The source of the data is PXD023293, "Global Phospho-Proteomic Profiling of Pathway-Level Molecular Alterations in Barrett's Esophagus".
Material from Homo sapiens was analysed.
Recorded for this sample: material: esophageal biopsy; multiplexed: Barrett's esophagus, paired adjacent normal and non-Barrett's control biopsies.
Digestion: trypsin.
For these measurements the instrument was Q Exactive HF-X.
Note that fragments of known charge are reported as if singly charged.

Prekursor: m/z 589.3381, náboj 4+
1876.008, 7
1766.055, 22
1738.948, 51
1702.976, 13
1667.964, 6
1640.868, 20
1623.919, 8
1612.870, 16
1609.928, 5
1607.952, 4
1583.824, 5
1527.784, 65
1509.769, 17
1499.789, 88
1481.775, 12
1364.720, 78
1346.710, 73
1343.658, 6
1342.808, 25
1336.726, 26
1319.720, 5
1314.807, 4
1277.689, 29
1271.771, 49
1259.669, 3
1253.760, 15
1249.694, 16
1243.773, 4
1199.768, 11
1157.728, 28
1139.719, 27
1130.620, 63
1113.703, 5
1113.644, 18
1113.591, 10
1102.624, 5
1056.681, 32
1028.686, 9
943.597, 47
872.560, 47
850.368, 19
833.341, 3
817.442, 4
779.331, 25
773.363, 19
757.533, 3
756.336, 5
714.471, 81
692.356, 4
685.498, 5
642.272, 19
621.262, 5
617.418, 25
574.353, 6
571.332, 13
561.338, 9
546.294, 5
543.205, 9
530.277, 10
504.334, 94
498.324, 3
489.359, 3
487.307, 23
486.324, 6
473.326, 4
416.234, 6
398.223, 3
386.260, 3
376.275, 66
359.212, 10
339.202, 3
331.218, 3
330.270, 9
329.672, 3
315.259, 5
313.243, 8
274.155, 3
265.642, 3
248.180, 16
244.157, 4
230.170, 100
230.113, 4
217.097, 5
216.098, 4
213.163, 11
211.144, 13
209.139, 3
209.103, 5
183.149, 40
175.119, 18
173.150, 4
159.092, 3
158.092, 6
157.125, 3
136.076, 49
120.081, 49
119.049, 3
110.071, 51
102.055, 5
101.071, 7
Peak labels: 101.071 -> Imm-Q, 102.055 -> Imm-E, 120.081 -> Imm-F, 136.076 -> Imm-Y, 183.149 -> LP-28 internal, 211.144 -> LP internal, 230.170 -> intact tag, 244.157 -> y(2)-17^2, 331.218 -> a(1), 339.202 -> PIQ internal, 359.212 -> b(1), 376.275 -> y(1), 398.223 -> b(2)-18, 416.234 -> b(2), 486.324 -> y(2)-18, 487.307 -> y(2)-17, 504.334 -> y(2), 530.277 -> b(3), 617.418 -> y(3), 714.471 -> y(4), 756.336 -> b(5)-17, 773.363 -> b(5), 1102.624 -> a(6), 1113.591 -> b(6)-17, 1130.620 -> b(6), 1249.694 -> a(7), 1259.669 -> b(7)-18, 1277.689 -> b(7), 1336.726 -> a(8), 1346.710 -> b(8)-18, 1364.720 -> b(8), 1499.789 -> a(9), 1509.769 -> b(9)-18, 1527.784 -> b(9), 1612.870 -> a(10), 1640.868 -> b(10)
Best hit: (tmt)-EGNQDK(tmt)FSYLPIQK(tmt)
ID confidence: very high
Alternatives: n/a
Monoisotopic mass: 2353.3250 Da
Precursor error: -0.7 ppm
Explained intensity: 59%
Taxon: Homo sapiens
Neutral mass: 2353.323 Da